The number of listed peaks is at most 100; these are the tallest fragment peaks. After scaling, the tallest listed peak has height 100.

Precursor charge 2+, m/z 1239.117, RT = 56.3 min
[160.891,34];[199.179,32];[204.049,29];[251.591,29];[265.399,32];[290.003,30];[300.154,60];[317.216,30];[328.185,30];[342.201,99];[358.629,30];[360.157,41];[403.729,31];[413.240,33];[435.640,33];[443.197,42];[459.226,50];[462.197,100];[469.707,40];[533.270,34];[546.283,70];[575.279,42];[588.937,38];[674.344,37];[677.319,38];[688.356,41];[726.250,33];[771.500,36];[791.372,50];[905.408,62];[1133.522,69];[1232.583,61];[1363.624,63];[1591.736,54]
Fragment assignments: 317.216 [y3], 546.283 [y5], 677.319 [y6], 791.372 [y7], 905.408 [y8], 1133.522 [y10], 1232.583 [y11], 1363.624 [y12], 1591.736 [y14], 342.201 [b3], 413.240 [b4], 688.356 [b7], 199.179 [a2], 300.154 [int. IDA], 328.185 [int. VDI], 360.157 [int. DIM], 459.226 [int. VDIM]
Proposed peptide: IIDAFGAVVDIMVEVNNMNDAVK - high
Mods: none
Molecular formula: C108H177N27O35S2
Theoretical neutral mass: 2476.2342 Da
Explained intensity: 58%
Backbone bonds with an ion: 12 of 22
Protein: UDP-N-acetylmuramoylalanine--D-glutamate ligase (murD, A5FIY1)
Position in protein: 380-402
Residues the ladder does not order: I1-D3, F5-A7, D10-I11, E14-V15, N19-D20, A21-K23

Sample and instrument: Taxonomy: Flavobacterium johnsoniae UW101. Experimental condition: strain: UW101; material: soluble fraction; extract: SDS-PAGE gel bands, trypsin digest. The proteins underwent trypsin digestion. These spectra were measured on Orbitrap Fusion Lumos.